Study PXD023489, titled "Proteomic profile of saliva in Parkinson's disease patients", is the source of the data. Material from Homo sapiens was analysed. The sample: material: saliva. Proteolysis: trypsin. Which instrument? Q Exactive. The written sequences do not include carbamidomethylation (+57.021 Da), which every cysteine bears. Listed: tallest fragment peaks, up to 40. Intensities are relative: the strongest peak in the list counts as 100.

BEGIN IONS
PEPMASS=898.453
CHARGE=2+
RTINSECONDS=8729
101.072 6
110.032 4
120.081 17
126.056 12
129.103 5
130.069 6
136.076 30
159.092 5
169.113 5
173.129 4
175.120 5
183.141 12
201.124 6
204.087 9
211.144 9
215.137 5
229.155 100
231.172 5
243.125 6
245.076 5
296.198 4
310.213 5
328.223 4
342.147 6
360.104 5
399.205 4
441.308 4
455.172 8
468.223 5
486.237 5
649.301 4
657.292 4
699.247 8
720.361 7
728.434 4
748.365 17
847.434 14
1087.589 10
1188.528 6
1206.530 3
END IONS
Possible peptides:
1. LSYQNDPPFGSYVVPI (moderate, 70%)
Observed mass: 1794.891 Da
Peak annotations: 101.072 imm. Q, 120.081 imm. F, 136.076 imm. Y, 173.129 a2, 201.124 b2, 211.144 y2-H2O, 229.155 y2, 296.198 internal VVP, 310.213 y3-H2O, 328.223 y3, 399.205 internal PPFG, 486.237 internal PPFGS, 649.301 internal PPFGSY, 1188.528 b11-H2O, 1206.530 b11